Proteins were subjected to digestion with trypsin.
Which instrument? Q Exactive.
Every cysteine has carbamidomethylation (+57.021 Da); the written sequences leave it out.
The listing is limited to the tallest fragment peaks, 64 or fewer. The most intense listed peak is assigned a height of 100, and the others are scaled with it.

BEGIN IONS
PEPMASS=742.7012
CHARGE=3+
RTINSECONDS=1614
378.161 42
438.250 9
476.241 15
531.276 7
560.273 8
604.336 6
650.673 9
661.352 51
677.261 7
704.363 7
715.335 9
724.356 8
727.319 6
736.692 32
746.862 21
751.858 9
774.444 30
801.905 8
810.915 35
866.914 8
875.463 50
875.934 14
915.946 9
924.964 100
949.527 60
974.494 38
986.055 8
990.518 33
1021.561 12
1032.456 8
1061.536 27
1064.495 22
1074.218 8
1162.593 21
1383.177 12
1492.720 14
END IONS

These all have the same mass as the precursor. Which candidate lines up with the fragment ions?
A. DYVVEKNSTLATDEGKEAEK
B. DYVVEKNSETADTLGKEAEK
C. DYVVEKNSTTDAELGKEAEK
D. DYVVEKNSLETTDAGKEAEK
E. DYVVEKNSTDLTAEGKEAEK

Answer: B (DYVVEKNSETADTLGKEAEK).

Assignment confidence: high
Fragment ions:
mz,ion
378.161,b3
438.250,y8^2
476.241,y4
531.276,y10^2
604.336,y5
661.352,y6
704.363,y19^3
736.692,precursor-18^3
746.862,y14^2
774.444,y7
801.905,y15-18^2
810.915,y15^2
866.914,b16-18^2
875.934,b16^2
915.946,y17-18^2
924.964,y17^2
974.494,y18^2
990.518,y9
1061.536,y10
1064.495,b9
1162.593,y11
1492.720,y14